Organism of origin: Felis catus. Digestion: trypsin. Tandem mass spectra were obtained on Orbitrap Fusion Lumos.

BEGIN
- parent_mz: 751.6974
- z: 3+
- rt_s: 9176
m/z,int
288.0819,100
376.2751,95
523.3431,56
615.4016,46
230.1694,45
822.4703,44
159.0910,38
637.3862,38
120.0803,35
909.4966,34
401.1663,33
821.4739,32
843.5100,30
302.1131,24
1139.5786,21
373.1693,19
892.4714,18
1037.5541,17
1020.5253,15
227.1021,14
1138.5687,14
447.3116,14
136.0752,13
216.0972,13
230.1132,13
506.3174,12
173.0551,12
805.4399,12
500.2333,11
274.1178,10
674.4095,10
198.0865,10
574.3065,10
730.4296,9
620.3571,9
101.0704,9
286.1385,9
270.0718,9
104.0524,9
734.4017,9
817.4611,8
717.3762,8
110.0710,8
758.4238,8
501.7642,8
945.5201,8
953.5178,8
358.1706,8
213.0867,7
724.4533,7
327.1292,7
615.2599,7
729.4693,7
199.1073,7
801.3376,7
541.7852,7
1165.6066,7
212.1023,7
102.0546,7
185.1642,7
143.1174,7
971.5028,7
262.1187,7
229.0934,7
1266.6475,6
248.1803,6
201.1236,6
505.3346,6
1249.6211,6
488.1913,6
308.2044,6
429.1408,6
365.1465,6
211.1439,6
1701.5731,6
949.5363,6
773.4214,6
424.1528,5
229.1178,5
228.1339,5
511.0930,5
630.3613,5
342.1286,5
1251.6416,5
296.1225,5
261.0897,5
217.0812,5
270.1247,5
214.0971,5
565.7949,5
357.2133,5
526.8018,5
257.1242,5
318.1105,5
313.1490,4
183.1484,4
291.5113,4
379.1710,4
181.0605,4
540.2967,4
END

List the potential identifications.
1) DGDLVDWWTQQSANNFK[+229.1629] | 99%

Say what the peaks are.
b3 (288.0819) | y1 (376.2751) | y2 (523.3431) | whole tag (230.1694) | y5 (822.4703) | immonium W (159.0910) | y3 (637.3862) | immonium F (120.0803) | y6 (909.4966) | b4 (401.1663) | DW internal (302.1131) | a4 (373.1693) | y6-NH3 (892.4714) | y7 (1037.5541) | y7-NH3 (1020.5253) | QS internal (216.0972) | TQ internal (230.1132) | y2-NH3 (506.3174) | b2 (173.0551) | y5-NH3 (805.4399) | b5 (500.2333) | DW-CO internal (274.1178) | QS-H2O internal (198.0865) | y8-H2O++ (574.3065) | y3-NH3 (620.3571) | immonium Q (101.0704) | GDL internal (286.1385) | b3-H2O (270.0718) | y4-NH3 (734.4017) | TQQ internal (358.1706) | b6 (615.2599) | b7 (801.3376) | y8 (1165.6066) | TQ-H2O internal (212.1023) | NF internal (262.1187) | NN internal (229.0934) | DL-CO internal (201.1236) | y2-H2O (505.3346) | DWW internal (488.1913) | DL internal (229.1178) | QQ internal (257.1242)